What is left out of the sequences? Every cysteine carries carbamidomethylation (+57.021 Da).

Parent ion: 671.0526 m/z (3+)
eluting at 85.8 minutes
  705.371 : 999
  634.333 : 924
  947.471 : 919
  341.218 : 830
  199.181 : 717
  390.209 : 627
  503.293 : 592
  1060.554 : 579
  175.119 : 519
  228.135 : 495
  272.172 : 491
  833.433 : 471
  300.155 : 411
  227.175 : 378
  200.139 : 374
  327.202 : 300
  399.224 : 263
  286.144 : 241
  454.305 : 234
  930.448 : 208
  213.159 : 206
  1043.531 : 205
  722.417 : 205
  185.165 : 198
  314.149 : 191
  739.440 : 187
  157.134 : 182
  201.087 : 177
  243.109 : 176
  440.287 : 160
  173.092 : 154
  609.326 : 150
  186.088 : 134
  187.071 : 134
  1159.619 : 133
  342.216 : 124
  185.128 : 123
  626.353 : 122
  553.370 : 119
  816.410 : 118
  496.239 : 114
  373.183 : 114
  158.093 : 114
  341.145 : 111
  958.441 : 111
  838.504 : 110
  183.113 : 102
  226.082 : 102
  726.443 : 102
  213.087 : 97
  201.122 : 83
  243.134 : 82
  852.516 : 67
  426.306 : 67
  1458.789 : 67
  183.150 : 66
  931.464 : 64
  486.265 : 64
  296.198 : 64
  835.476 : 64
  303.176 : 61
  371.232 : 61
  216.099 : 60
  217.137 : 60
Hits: {"LINLVGELVINQAMLSQR": 0.99}
Mods: none
Molecular formula: C88H155N25O26S
Theoretical neutral mass: 2010.1296 Da
Precursor error: +3.2 ppm
Intensity explained: 78%
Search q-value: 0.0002
Neutral mass: 2010.136 Da
Order taken from the database: G6-E7
What each peak is:
  705.371 : 999 "y6"
  634.333 : 924 "y5"
  947.471 : 919 "y8"
  341.218 : 830 "b3"
  199.181 : 717 "a2"
  390.209 : 627 "y3"
  503.293 : 592 "y4"
  1060.554 : 579 "y9"
  175.119 : 519 "y1"
  228.135 : 495 "IN internal"
  272.172 : 491 "?"
  833.433 : 471 "y7"
  300.155 : 411 "GEL internal"
  227.175 : 378 "b2"
  200.139 : 374 "IN-CO internal"
  327.202 : 300 "NLV internal"
  399.224 : 263 "LVGE internal"
  286.144 : 241 "?"
  454.305 : 234 "b4"
  930.448 : 208 "y8-NH3"
  213.159 : 206 "LV internal"
  1043.531 : 205 "y9-NH3"
  722.417 : 205 "?"
  185.165 : 198 "LV-CO internal"
  314.149 : 191 "?"
  739.440 : 187 "b7"
  157.134 : 182 "?"
  201.087 : 177 "?"
  243.109 : 176 "NQ internal"
  440.287 : 160 "INLV internal"
  173.092 : 154 "?"
  609.326 : 150 "?"
  186.088 : 134 "?"
  187.071 : 134 "GE internal"
  1159.619 : 133 "y10"
  342.216 : 124 "?"
  185.128 : 123 "?"
  626.353 : 122 "?"
  553.370 : 119 "b5"
  816.410 : 118 "y7-NH3"
  496.239 : 114 "?"
  373.183 : 114 "y3-NH3"
  158.093 : 114 "y1-NH3"
  341.145 : 111 "?"
  958.441 : 111 "?"
  838.504 : 110 "?"
  183.113 : 102 "LS-H2O internal"
  226.082 : 102 "?"
  726.443 : 102 "?"
  213.087 : 97 "?"
  201.122 : 83 "LS internal"
  243.134 : 82 "EL internal"
  852.516 : 67 "b8"
  426.306 : 67 "a4"
  1458.789 : 67 "?"
  183.150 : 66 "?"
  931.464 : 64 "?"
  486.265 : 64 "y4-NH3"
  296.198 : 64 "?"
  835.476 : 64 "?"
  303.176 : 61 "y2"
  371.232 : 61 "?"
  216.099 : 60 "SQ internal"
  217.137 : 60 "?"

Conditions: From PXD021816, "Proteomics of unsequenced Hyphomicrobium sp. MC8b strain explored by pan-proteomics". Sample species: Hyphomicrobium sp. MC8b. Conditions of this sample: strain: MC8b; material: cells; medium: mineral minimal medium; time: exponential phase; genome: PRJEB40967. Protein digestion was performed with trypsin. Measured on Q Exactive HF.